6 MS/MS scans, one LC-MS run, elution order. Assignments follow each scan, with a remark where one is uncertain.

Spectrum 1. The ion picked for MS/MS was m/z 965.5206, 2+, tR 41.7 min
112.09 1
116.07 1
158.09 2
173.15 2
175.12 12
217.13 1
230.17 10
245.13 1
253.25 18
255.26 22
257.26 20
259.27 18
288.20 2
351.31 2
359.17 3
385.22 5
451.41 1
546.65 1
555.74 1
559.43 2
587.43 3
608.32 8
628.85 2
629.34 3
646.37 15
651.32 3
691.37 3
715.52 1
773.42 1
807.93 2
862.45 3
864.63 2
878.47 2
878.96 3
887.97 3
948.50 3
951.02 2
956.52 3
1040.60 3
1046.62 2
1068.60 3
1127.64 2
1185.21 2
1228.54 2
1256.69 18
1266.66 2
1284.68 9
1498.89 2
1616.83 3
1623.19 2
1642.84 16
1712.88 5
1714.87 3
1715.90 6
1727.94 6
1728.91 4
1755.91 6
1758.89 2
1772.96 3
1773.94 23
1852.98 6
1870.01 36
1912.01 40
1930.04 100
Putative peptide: [TMT6plex]-K[TMT6plex]GVSSESEPFNLR and a sodium ion in place of a proton (+21.982 Da), position not fixed by the fragments
Confidence: high, 90%
Alternative assignments: none
Observed mass: 1929.027 Da
Fragment matches:
immonium R-NH3: 112.09
y1-NH3: 158.09
y1: 175.12
whole tag: 230.17
y2: 288.20
y3-NH3: 385.22
a1: 559.43
b1: 587.43
y5-NH3: 629.34
y5: 646.37
b9++: 691.37
a3: 715.52
y7: 862.45
b12++: 878.47
prec-H2O++: 956.52
b6: 1068.60
a8: 1256.69
b8-H2O: 1266.66
b8: 1284.68
b11: 1642.84
prec: 1930.04

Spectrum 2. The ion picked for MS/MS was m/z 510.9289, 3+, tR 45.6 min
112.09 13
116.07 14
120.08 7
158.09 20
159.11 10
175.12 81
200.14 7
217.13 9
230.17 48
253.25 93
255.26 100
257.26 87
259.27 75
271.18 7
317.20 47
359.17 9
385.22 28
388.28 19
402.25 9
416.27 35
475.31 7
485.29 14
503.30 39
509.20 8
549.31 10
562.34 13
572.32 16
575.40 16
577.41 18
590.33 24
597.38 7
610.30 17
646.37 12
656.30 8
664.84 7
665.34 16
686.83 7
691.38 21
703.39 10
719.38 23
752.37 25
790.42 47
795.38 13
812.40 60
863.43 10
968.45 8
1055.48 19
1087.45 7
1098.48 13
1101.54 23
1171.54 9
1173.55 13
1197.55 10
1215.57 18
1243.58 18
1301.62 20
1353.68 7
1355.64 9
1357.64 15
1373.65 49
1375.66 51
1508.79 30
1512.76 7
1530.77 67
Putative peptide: [TMT6plex]-SVSSESGPFNLR and a sodium ion in place of a proton (+21.982 Da), position not fixed by the fragments
Confidence: high, 90%
Alternative assignments: none
Observed mass: 1529.765 Da
Fragment matches:
immonium R-NH3: 112.09
immonium F: 120.08
y1-NH3: 158.09
y1: 175.12
whole tag: 230.17
y2-NH3: 271.18
b1: 317.20
internal-PFN: 359.17
y3-NH3: 385.22
a2: 388.28
y3: 402.25
b2: 416.27
a3: 475.31
b3-H2O: 485.29
b3: 503.30
y4: 549.31
a4: 562.34
b4-H2O: 572.32
b4: 590.33
y5: 646.37
y6: 703.39
y7: 790.42
y10-NH3: 1098.48
y11-NH3: 1197.55
b10: 1243.58
prec: 1530.77

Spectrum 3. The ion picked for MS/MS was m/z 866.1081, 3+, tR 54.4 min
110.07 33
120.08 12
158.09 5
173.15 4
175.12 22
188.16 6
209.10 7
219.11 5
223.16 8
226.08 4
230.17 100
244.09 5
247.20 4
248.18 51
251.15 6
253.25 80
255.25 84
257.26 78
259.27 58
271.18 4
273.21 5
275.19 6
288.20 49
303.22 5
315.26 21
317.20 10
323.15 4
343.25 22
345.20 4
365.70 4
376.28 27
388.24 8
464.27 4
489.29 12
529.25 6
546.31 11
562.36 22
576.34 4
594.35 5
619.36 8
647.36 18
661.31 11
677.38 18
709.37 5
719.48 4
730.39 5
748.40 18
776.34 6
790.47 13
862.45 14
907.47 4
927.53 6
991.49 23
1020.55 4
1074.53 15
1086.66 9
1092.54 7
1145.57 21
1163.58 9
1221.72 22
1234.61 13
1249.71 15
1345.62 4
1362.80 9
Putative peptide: none found
Observed mass: 2595.302 Da

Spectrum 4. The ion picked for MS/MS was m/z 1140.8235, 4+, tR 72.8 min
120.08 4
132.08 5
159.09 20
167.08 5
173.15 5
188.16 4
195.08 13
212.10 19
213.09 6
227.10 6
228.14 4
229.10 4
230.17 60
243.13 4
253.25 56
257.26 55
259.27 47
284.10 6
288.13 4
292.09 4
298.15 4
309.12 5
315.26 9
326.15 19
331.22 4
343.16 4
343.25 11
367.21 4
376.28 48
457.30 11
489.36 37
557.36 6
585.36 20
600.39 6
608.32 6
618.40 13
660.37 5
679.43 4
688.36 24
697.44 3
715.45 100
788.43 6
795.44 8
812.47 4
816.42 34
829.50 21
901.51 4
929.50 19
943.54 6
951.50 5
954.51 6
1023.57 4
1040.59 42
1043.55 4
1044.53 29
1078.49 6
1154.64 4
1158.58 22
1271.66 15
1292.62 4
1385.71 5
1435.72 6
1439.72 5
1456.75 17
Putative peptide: [+229.1629]-LNQCQLDNINALEPDHRVESEAGLTETWNPNNPELK[+229.1629]
Confidence: high, 90%
Alternative assignments: none
Observed mass: 4559.265 Da
Fragment matches:
immonium W: 159.09
internal-NP: 212.10
internal-PD: 213.09
internal-EP: 227.10
internal-NI: 228.14
internal-NN: 229.10
whole tag: 230.17
internal-TW: 288.13
a1: 315.26
internal-NPN: 326.15
internal-LDN: 343.16
b1: 343.25
y1: 376.28
b2: 457.30
y2: 489.36
a3: 557.36
b3: 585.36
y3-H2O: 600.39
y3: 618.40
a4: 660.37
b4: 688.36
y4-H2O: 697.44
y4: 715.45
a5: 788.43
y5-NH3: 812.47
b5: 816.42
y5: 829.50
a6: 901.51
b6: 929.50
y6: 943.54
y7-NH3: 1023.57
y7: 1040.59
b7: 1044.53
y8: 1154.64
b8: 1158.58
b9: 1271.66
b10: 1385.71
b11-NH3: 1439.72
b11: 1456.75

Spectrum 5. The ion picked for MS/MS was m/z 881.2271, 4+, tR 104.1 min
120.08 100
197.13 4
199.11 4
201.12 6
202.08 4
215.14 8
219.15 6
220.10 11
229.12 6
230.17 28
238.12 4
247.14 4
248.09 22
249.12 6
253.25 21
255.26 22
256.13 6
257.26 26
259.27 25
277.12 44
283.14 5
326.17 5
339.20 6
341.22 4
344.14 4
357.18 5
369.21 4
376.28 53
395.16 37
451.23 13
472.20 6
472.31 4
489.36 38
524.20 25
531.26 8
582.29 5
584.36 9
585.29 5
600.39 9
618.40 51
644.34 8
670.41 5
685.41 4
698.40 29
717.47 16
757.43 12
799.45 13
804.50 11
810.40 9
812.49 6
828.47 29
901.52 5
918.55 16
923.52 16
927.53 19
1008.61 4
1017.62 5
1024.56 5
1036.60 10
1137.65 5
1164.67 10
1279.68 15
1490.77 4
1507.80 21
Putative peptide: [TMT6plex]-FFEITPEK[Succinyl]NPQLQDLDIFVNSVEIK[TMT6plex]
Confidence: low, 40%
Alternative assignments: something else - low, 60%
Observed mass: 3520.879 Da
Fragment matches:
immonium F: 120.08
whole tag: 230.17
internal-PQL: 339.20
internal-DLD: 344.14
internal-LQD: 357.18
y1: 376.28
internal-EK[Succinyl]N: 472.20
y2: 489.36
internal-PQLQD: 582.29
y3-H2O: 600.39
y3: 618.40
y4: 717.47
y5: 804.50
y6-NH3: 901.52
y6: 918.55
y7: 1017.62
y8: 1164.67
y19++: 1279.68

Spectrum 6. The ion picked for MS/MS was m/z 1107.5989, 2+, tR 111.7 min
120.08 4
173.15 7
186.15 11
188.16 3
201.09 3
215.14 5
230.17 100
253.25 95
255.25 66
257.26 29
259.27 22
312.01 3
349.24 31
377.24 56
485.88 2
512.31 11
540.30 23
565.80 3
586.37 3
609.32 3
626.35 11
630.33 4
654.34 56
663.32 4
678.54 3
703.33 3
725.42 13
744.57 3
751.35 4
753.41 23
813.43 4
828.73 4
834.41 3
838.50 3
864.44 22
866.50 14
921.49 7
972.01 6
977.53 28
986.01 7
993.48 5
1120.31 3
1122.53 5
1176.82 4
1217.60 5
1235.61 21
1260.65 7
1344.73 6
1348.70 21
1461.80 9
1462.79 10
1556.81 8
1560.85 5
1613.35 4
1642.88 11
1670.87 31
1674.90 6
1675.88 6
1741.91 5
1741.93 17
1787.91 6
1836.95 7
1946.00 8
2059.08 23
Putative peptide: unidentified
Observed mass: 2213.183 Da

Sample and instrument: The sample analysed here came from Lathyrus oleraceus subsp. oleraceus. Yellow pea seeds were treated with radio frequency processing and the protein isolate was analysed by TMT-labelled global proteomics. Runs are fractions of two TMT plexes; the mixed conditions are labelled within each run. Experimental condition: material: seed protein isolate. Proteins were subjected to digestion with trypsin. Source instrument: Q Exactive.